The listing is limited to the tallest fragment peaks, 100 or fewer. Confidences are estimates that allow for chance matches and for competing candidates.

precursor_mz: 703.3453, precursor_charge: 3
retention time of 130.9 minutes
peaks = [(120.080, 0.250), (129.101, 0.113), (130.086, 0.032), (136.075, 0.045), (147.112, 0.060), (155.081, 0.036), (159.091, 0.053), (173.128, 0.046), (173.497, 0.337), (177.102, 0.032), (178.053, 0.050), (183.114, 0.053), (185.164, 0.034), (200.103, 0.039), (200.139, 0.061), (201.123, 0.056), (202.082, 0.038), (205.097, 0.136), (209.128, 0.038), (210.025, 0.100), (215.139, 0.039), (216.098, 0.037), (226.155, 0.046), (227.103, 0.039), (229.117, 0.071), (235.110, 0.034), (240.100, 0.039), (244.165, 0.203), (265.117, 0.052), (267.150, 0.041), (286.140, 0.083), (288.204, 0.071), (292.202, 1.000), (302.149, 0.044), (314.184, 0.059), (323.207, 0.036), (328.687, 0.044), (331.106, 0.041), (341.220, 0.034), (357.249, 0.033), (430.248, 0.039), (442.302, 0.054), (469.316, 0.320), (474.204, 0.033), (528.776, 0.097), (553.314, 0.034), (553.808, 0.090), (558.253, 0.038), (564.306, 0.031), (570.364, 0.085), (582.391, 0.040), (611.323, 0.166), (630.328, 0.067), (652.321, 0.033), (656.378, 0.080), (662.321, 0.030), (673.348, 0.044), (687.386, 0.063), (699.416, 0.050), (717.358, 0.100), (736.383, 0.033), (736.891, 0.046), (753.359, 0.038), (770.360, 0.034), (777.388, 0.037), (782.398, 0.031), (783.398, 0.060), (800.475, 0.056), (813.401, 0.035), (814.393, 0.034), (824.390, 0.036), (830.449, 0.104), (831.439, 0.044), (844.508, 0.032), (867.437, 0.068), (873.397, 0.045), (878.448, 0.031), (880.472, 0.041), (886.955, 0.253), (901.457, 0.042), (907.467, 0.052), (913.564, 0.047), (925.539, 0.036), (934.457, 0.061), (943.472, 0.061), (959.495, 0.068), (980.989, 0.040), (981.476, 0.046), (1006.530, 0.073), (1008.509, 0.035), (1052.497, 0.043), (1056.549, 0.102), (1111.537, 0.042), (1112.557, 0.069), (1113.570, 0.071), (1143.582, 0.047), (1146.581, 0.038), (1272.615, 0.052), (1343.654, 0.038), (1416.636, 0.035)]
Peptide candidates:
1) FGMPGFKAESPEMEVNLPK (very strong, 99%)
Chemical formula: C95H146N22O28S2; Monoisotopic mass: 2107.0118 Da; Precursor error: +1.1 ppm; Intensity explained: 31%; Protein match: AHNAK nucleoprotein (Ahnak, E9Q616); Protein positions: 884-902; Organism: Mus musculus; Residues whose order the peaks leave open: P4-F6, V15-N16
Ion assignments:
* 147.112 = y1
* 244.165 = y2
* 357.249 = y3
* 570.364 = y5
* 699.416 = y6
* 830.449 = y7
* 959.495 = y8
* 1056.549 = y9
* 528.776 = y9++
* 1143.582 = y10
* 1272.615 = y11
* 1343.654 = y12
* 736.383 = y13++
* 886.955 = y16++
* 980.989 = y18++
* 205.097 = b2
* 1052.497 = b10
* 981.476 = b18++
* 129.101 = y1-H2O
* 130.086 = y1-NH3
* 226.155 = y2-H2O
* 878.448 = y16-NH3++
* 943.472 = y17-H2O++
* 177.102 = a2
* 430.248 = int(PGFK)
* 474.204 = int(MEVN)
* 630.328 = int(PGFKAE)
* 120.080 = imm(F)
* 736.891 = y13++ isotope

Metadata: Origin (species): Mus musculus. The digesting enzyme was trypsin. Precursors were fragmented using HCD; instrument: Orbitrap Fusion Lumos.